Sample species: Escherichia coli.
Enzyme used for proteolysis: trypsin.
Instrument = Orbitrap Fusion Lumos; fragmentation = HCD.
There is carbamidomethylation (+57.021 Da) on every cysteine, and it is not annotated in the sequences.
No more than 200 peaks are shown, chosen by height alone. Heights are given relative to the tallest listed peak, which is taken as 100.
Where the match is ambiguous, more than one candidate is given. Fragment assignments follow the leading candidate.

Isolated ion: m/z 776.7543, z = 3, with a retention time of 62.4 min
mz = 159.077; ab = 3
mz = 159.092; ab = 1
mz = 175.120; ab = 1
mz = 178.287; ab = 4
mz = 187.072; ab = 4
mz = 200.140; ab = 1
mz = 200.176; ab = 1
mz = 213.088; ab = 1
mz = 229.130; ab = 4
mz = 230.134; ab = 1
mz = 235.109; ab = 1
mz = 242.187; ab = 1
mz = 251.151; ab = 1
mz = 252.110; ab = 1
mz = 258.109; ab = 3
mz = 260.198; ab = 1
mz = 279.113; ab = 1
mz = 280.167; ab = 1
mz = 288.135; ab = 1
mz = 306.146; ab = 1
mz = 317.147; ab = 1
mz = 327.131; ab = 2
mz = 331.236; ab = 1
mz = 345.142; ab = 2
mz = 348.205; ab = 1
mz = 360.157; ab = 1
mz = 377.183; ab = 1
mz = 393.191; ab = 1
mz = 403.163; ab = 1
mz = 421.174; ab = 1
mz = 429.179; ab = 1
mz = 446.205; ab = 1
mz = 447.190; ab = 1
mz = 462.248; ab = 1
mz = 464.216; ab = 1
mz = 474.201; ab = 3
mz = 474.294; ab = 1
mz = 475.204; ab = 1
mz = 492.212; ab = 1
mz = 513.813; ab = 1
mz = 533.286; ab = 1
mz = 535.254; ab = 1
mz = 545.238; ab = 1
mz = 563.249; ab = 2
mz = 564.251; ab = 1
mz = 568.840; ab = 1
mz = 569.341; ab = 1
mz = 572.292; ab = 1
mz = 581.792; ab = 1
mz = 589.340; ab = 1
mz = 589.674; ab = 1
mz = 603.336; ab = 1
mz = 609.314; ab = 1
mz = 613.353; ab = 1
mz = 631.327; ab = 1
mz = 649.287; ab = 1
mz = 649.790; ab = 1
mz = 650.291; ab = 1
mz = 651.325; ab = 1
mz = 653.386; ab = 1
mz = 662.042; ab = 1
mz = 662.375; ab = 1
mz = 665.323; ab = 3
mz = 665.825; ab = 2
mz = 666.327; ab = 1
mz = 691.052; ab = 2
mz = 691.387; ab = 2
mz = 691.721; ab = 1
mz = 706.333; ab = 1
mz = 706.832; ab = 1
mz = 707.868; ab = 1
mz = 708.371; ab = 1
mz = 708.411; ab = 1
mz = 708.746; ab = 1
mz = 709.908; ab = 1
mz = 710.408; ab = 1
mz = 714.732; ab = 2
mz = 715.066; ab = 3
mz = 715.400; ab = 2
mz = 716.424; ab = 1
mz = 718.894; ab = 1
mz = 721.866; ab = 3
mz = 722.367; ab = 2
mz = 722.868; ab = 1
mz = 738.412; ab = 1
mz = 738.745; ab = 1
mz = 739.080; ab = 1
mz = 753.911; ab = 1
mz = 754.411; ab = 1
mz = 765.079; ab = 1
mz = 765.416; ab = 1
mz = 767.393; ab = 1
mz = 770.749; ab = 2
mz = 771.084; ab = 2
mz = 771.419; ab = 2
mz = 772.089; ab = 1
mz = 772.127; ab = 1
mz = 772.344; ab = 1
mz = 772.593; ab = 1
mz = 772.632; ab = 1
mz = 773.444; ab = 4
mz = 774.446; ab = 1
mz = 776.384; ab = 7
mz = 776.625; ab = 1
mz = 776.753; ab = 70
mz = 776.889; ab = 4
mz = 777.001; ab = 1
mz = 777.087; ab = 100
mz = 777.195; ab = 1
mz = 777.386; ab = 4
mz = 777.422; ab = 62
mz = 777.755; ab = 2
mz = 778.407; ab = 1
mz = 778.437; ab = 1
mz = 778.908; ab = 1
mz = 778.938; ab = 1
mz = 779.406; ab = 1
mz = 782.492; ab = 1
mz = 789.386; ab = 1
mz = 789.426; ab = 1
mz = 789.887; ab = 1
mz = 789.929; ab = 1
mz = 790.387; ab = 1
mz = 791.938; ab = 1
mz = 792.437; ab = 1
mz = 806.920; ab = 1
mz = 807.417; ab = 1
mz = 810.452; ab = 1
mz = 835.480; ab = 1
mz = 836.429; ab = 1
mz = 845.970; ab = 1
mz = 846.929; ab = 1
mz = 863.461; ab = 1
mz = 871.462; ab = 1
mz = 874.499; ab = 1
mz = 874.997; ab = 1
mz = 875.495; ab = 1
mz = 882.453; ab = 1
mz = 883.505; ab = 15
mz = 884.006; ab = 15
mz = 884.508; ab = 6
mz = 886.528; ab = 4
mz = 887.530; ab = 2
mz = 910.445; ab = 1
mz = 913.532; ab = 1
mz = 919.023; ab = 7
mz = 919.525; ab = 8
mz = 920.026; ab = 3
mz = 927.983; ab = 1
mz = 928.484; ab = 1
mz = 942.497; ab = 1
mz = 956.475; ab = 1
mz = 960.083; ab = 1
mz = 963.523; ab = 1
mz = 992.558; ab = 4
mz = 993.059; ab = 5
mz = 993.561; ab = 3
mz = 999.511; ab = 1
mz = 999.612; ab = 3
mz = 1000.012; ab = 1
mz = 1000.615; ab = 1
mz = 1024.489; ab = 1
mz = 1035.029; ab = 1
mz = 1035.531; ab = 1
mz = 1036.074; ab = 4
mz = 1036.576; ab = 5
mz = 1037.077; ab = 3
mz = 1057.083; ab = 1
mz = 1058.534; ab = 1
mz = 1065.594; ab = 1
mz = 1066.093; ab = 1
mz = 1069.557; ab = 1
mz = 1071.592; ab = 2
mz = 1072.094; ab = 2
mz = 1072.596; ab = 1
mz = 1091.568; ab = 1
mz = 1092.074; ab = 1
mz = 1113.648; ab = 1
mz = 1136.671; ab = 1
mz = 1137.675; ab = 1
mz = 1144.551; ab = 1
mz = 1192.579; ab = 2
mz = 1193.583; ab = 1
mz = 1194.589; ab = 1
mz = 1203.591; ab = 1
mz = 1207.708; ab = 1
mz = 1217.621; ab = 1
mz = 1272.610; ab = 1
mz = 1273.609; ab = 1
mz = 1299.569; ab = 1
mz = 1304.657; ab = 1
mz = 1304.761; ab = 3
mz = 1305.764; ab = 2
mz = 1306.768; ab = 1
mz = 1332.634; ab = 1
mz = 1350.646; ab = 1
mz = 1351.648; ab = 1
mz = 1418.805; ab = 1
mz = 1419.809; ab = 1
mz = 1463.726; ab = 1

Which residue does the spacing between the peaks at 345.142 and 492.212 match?
A difference of 147.070 is observed; it matches phenylalanine (F), residue mass 147.068.

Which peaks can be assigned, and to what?
- 777.087: precursor(3+) 13C
- 776.753: precursor(3+)
- 777.422: precursor(3+) 13C2
- 884.006: y16(2+) 13C
- 883.505: y16(2+)
- 919.525: y17(2+) 13C
- 919.023: y17(2+)
- 884.508: y16(2+) 13C2
- 993.059: y18(2+) 13C
- 1036.576: y19(2+) 13C
- 886.528: y8
- 187.072: b2
- 992.558: y18(2+)
- 1036.074: y19(2+)
- 773.444: y7
- 920.026: y17(2+) 13C2
- 258.109: b3
- 993.561: y18(2+) 13C2
- 665.323: b13(2+)
- 715.066: y20(3+) 13C
- 1037.077: y19(2+) 13C2
- 1304.761: y12
- 474.201: b5-18
- 721.866: b14(2+)
- 159.077: a2
- 999.612: y9
- 691.387: y19(3+) 13C
- 327.131: b4-18
- 1305.764: y12 13C
- 1192.579: b12
- 665.825: b13(2+) 13C
- 771.419: precursor-18(3+) 13C2
- 714.732: y20(3+)
- 563.249: b6
- 345.142: b4
- 771.084: precursor-18(3+) 13C
- 691.052: y19(3+)
- 722.367: b14(2+) 13C
- 887.530: y8 13C
- 715.400: y20(3+) 13C2
- 777.755: precursor(3+) 13C3
- 1072.094: y20(2+) 13C
- 1071.592: y20(2+)
- 770.749: precursor-18(3+)
- 568.840: y10(2+)
- 778.407: b15(2+)
- 1136.671: y10
- 1193.583: b12 13C
- 1000.615: y9 13C
- 545.238: b6-18
- 709.908: y13(2+)
- 774.446: y7 13C
- 1418.805: y13
- 778.437: y14(2+)
- 1072.596: y20(2+) 13C2
- 1024.489: b10
- 1419.809: y13 13C
- 778.938: y14(2+) 13C
- 691.721: y19(3+) 13C2
- 778.908: b15(2+) 13C
- 1035.531: b20(2+) 13C
- 492.212: b5
- 462.248: PLHN internal
- 603.336: y5
- 569.341: y10(2+) 13C
- 1035.029: b20(2+)
- 1092.074: b21(2+) 13C
- 1137.675: y10 13C
- 710.408: y13(2+) 13C
- 1000.012: b19(2+) 13C
- 260.198: y2
- 722.868: b14(2+) 13C2
- 288.135: ASF-18 internal
- 928.484: b18(2+) 13C
- 348.205: PLH internal
- 666.327: b13(2+) 13C2
- 927.983: b18(2+)
- 738.412: y21(3+)
- 1091.568: b21(2+)
- 910.445: b9
- 252.110: HN internal
- 331.236: y3
- 474.294: y4
- 475.204: b5-18 13C
- 882.453: a9
- 875.495: y16-18(2+) 13C2
- 242.187: y2-18
- 874.499: y16-18(2+)
- 807.417: b16(2+) 13C
- 251.151: LH internal
- 999.511: b19(2+)
- 1306.768: y12 13C2
- 564.251: b6 13C
- 806.920: b16(2+)
- 874.997: y16-18(2+) 13C
- 738.745: y21(3+) 13C
- 716.424: y6
- 739.080: y21(3+) 13C2
- 863.461: b17(2+)
- 1207.708: y11
- 306.146: ASF internal
- 235.109: SF internal
- 377.183: AASF internal
- 535.254: a6
- 464.216: a5
- 317.147: a4
- 779.406: b15(2+) 13C2
- 1194.589: b12 13C2

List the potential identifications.
DAASFAPLHNPAHLIGIEE(+14.02)ALK (very likely)